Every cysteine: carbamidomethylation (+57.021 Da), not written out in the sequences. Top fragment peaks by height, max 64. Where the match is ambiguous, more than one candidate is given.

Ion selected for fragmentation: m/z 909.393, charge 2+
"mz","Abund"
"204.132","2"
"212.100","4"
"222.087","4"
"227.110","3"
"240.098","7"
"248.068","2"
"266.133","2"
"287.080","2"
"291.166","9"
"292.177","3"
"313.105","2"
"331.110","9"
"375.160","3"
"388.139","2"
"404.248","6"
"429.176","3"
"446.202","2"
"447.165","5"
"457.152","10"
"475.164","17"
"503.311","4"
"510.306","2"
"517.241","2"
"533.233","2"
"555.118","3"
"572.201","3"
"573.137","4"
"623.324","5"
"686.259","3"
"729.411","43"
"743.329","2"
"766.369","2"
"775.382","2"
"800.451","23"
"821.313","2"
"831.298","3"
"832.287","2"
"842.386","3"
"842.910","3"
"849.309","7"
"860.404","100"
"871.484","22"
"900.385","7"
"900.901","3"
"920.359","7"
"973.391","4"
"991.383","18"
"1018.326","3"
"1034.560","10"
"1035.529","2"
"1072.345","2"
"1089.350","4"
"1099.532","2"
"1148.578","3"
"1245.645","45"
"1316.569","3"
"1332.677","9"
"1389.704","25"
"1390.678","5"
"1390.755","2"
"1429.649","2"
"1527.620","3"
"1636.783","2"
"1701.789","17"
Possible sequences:
1. T(ph)SCGSPNYAAPEVISGK (75%)
2. TS(ph)CGSPNYAAPEVISGK (25%)
The fragments leave the site open.
Explained peaks for the leading candidate: 204.132 y2 | 212.100 int. PN | 248.068 int. SC | 291.166 y3 | 331.110 b3-H3PO4 | 404.248 y4 | 446.202 int. PNYA | 475.164 b5-H3PO4 | 503.311 y5 | 517.241 int. PNYAA | 555.118 b5-H2O | 573.137 b5 | 623.324 y12²⁺ | 686.259 b7-H3PO4 | 729.411 y7 | 766.369 y15-H2O²⁺ | 775.382 y15²⁺ | 800.451 y8 | 849.309 b8-H3PO4 | 860.404 precursor-H3PO4²⁺ | 871.484 y9 | 900.385 precursor-H2O²⁺ | 920.359 b9-H3PO4 | 991.383 b10-H3PO4 | 1018.326 b9 | 1034.560 y10 | 1072.345 b10-NH3 | 1089.350 b10 | 1148.578 y11 | 1245.645 y12 | 1316.569 b13-H3PO4 | 1332.677 y13 | 1389.704 y14 | 1429.649 b14-H3PO4 | 1527.620 b14 | 1636.783 y16

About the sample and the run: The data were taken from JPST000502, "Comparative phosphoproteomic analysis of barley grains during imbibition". Recorded for this sample: organism: Hordeum vulgare; strain: Golden Promise; material: embryo; extract: phosphopeptide enrichment (HAMMOC, titania). Enzymatic digestion was performed using trypsin. The mass spectrometer was TripleTOF 5600.